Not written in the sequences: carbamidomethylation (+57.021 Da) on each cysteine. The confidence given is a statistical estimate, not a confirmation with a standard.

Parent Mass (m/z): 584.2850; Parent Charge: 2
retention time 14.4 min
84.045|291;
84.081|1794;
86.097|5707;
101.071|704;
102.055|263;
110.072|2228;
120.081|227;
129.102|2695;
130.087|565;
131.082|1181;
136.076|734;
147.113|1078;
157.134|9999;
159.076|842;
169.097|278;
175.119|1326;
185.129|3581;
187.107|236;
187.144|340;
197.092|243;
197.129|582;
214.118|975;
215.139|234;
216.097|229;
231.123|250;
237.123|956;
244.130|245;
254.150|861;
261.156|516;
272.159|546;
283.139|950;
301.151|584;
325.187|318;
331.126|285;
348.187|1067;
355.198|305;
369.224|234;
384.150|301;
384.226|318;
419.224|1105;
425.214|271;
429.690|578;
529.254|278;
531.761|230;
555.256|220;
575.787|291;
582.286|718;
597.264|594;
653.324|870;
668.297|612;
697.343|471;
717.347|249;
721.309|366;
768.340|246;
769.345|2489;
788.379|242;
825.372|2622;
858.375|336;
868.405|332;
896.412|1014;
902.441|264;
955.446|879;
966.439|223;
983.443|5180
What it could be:
1) AISAGDAYASNK	very high, 99%
Modified residues: none
Precursor error: -1.1 ppm
Bond coverage: 10 of 11
From protein: Plakophilin-2 (PKP2, Q99959)
Protein positions: 824-835
Fragment matches:
ion	m/z
imm(K-NH3)	84.081
imm(L/I)	86.097
y1-H2O+	129.102
y1-NH3+	130.087
SA-CO internal	131.082
imm(Y)	136.076
y1+	147.113
a2+	157.134
SA internal	159.076
b2+	185.129
SAG internal	216.097
y2-NH3+	244.130
b3-H2O+	254.150
y2+	261.156
b3+	272.159
b4-H2O+	325.187
SAGD internal	331.126
y3+	348.187
y4+	419.224
y5+	582.286
y6+	653.324
y7+	768.340
y8+	825.372
y9+	896.412
y10+	983.443

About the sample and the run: Sample species: Homo sapiens. The technique used to fragment the peptides was HCD.